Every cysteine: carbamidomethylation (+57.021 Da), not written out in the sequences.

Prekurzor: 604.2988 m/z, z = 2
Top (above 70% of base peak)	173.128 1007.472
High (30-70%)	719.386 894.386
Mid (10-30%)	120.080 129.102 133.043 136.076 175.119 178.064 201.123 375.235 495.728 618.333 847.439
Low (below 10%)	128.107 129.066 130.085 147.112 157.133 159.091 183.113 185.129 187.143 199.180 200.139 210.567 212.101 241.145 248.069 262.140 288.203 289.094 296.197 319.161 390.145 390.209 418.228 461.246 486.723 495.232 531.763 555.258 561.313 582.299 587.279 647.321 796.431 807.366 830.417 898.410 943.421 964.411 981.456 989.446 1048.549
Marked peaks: y1+ +R 175.119; y2+ +L 288.203; y3+ +S 375.235; y4+ +W 561.313; y5+ +G 618.333; y6+ +T 719.386; y7+ +Q 847.439; y8+ +C 1007.472; b2+ +TV 201.123; y7-NH3+ 830.417; y8-H2O++ 495.232; y8-NH3++ 495.728; b2-H2O+ 183.113; a2+ 173.128; internal-CQ 289.094; internal-CQT 390.145; imm. C(cam) 133.043; imm. W 159.091
Sequence: TVCQTGWSLR
ID confidence: 0.99
Chemical formula: C51H82N16O16S
Monoisotopic mass: 1206.5815 Da
Error: +1.2 ppm
Backbone bonds with an ion: 8 of 9
Precursor neutral mass: 1206.583 Da
Specificity: one end was not made by the enzyme

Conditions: The biological source of the sample is Homo sapiens. Cleavage enzyme: trypsin. Run on LTQ Orbitrap Elite, fragmented with HCD.